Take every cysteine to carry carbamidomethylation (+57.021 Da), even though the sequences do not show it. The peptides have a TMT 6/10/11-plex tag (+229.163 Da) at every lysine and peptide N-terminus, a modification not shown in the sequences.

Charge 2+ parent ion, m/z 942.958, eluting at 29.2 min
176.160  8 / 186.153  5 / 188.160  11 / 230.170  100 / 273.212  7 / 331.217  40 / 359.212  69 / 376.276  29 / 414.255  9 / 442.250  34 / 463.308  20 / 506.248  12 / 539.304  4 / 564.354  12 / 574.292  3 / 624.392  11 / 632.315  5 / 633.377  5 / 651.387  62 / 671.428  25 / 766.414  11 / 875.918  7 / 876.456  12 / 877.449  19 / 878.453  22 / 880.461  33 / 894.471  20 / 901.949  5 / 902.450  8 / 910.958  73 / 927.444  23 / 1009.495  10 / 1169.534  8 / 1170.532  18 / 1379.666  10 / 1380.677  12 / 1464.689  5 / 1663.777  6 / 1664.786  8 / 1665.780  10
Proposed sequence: EM[Oxidation]PLCDQDSTSK, 0.99
PTMs: oxidation on M2
Molecular formula: C71[13C]8H131N17[15N]2O29S2
Calculated monoisotopic mass: 1883.9011 Da
Explained intensity: 76%
Backbone bonds with an ion: 10 of 11
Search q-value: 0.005
Protein: Synaptophysin-like protein 2 (Sypl2, O89104)
Residues: 92-103
Protein's organism: Mus musculus
Order not fixed by the main ion series: P3-L4
Fragment matches: 230.17 is cleaved tag, 331.22 is a1, 359.21 is b1, 376.28 is y1, 442.25 is b2-CH4SO, 463.31 is y2, 506.25 is b2, 539.30 is b3-CH4SO, 564.35 is y3, 633.38 is y4-H2O, 651.39 is y4, 766.41 is y5, 876.46 is y6-H2O, 877.45 is y6-NH3, 894.47 is y6, 910.96 is parent-CH4SO++, 927.44 is b6-CH4SO, 1009.50 is y7, 1169.53 is y8, 1170.53 is b8-CH4SO, 1379.67 is y10, 1380.68 is y10 iso1

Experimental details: Sample origin: Mus musculus. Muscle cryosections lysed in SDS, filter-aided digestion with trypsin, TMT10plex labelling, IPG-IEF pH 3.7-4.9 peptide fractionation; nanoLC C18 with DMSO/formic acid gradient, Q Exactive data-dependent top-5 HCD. Cleaved with trypsin. Peptides were fragmented with HCD and the spectra were recorded on Q Exactive.